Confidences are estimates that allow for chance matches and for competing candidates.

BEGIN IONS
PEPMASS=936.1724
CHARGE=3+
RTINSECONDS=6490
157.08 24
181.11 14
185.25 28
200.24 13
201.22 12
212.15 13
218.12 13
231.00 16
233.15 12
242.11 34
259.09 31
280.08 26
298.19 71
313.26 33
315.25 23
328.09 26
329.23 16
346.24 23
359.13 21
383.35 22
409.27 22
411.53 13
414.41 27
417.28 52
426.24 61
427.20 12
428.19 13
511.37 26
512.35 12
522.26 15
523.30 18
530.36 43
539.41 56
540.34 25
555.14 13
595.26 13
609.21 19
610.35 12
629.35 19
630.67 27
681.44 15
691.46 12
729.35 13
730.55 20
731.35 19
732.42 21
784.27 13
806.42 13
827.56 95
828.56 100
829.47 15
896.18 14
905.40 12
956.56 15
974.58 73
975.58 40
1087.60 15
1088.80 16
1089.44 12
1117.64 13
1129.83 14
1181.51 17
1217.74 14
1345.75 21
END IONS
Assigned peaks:
218.12  y2 +AK
346.24  y3 +Q
417.28  y4 +A
530.36  y5 +I
629.35  y6 +V
315.25  y6 2+
730.55  y7 +T
827.56  y8 +P
414.41  y8 2+
974.58  y9 +F
1087.60  y10 +L
1345.75  y12 +EE
185.25  b2 +LA
298.19  b3 +L
426.24  b4 +Q
539.41  b5 +I
409.27  b4-NH3
732.42  b7-H2O
157.08  a2
511.37  a5
956.56  y9-H2O or a9
427.20  b4 iso1
540.34  b5 iso1
975.58  y9 iso1
Proposed sequence: LALQIPNFSYGTGVEELFPTVIAQAK
How sure: 99%
Formula: C131H204N30O38
Precursor error: +0.0 ppm
Intensity explained: 52%
Backbone bonds with an ion: 14 of 25
Source protein: Luciferase-like oxidoreductase (MSMEI_3535, I7FMR4)
Location: 5-30
Taxon: Mycolicibacterium smegmatis
Neutral mass: 2805.495 Da
Stretches of unproven order: L1-A2, P6-V14, A25-K26

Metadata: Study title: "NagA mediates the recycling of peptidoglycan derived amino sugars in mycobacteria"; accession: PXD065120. organism=Mycolicibacterium smegmatis. Recorded for this sample: material: whole cells; medium: Middlebrook 7H9; time: mid-exponential phase (OD600 0.8); genotype: wild type. Proteins were subjected to digestion with trypsin. Spectrometer: Orbitrap Fusion. Fragment masses are of low resolution, good to about 0.5 m/z.